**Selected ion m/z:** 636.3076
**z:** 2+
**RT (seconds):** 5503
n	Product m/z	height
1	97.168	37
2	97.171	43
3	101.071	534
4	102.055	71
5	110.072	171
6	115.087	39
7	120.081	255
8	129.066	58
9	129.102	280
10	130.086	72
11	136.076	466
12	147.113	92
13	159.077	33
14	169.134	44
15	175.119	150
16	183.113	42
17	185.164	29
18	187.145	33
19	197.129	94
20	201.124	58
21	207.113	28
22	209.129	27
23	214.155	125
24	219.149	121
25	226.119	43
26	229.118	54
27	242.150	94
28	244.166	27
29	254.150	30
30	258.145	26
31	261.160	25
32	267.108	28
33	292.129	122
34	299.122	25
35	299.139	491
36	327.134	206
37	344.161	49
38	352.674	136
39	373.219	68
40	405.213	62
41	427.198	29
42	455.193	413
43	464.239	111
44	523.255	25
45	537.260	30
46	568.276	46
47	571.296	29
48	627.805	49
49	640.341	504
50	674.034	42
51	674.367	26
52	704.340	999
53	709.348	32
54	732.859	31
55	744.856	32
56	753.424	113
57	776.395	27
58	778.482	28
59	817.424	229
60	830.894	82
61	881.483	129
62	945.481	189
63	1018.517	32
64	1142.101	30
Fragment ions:
mz,ion
175.119,y1
373.219,y3
704.340,y6
352.674,y6 2+
817.424,y7
945.481,y8
327.134,b2
455.193,b3
568.276,b4
640.341,y6-CH4SO
344.161,y6-NH3 2+
753.424,y7-CH4SO
881.483,y8-CH4SO
464.239,y8-H2O 2+
299.139,a2
427.198,a3
214.155,internal QL-CO
242.150,internal QL
292.129,internal YQ
405.213,internal YQL
101.071,immonium Q
136.076,immonium Y
Peptide: YYQLPSM[+15.9949]PTR
Reliability: 99%
Formula: C57H86N14O17S | Monoisotopic mass: 1270.6016 Da | Mass error: -0.8 ppm | Intensity explained: 69% | Cleavages seen: 5 of 9 | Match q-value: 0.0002 | Protein match: ATP-binding cassette sub-family B member 6 (Hmt-1, Q9VF20) | Location: 123-132 | Organism: Drosophila melanogaster | Precursor neutral mass: 1270.601 Da

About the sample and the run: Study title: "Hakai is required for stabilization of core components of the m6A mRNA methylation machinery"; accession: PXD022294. The sample was prepared from Drosophila melanogaster. Sample details: strain: S2R+; material: cells; genotype: control knockdown (lacZ dsRNA). Proteolytic enzyme: trypsin. Spectra were acquired by HCD fragmentation; the instrument was Q Exactive Plus.